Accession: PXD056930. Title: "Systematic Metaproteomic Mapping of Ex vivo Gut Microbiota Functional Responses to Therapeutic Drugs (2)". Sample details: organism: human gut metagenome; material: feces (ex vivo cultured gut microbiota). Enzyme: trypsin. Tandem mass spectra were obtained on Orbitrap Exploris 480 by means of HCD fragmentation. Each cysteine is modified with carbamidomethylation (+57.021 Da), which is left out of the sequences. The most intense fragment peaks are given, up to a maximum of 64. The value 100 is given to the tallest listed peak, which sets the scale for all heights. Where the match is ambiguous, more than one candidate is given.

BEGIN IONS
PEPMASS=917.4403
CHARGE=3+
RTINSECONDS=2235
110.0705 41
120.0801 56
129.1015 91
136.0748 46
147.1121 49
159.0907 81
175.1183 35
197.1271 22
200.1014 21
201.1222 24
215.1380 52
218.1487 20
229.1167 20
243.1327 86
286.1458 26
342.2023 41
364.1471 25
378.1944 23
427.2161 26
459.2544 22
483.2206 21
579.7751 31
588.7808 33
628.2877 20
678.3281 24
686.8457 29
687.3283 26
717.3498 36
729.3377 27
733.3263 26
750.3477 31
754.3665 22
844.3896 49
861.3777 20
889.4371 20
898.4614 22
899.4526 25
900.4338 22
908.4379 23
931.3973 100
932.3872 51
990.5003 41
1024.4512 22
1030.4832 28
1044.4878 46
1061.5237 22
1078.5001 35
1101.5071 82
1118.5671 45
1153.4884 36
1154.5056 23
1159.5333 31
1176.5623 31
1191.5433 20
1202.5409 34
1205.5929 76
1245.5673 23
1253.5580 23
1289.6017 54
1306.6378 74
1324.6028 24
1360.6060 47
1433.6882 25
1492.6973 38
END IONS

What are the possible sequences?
{"QAQDGHLPTLDLTASTGISDTSYSGSK": "99%"}

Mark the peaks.
imm(H): 110.0705
y1-H2O: 129.1015
imm(Y): 136.0748
y1: 147.1121
b2: 200.1014
y4: 378.1944
PTLD internal: 427.2161
b11-H2O 2+: 579.7751
b11 2+: 588.7808
y6: 628.2877
b13-H2O 2+: 686.8457
b13-NH3 2+: 687.3283
y7: 729.3377
b7-NH3: 733.3263
b7: 750.3477
y9: 931.3973
y10: 1044.4878
b10: 1061.5237
y11: 1101.5071
b11-NH3: 1159.5333
b11: 1176.5623
y12: 1202.5409
y13: 1289.6017
y14: 1360.6060
Apparently also in the isolation window: EIVWTSGATESDNLAIK/2 at m/z 917.46, with b2 243.1327, b3 342.2023, y9 990.5003, y11 1118.5671, y12 1205.5929, y13 1306.6378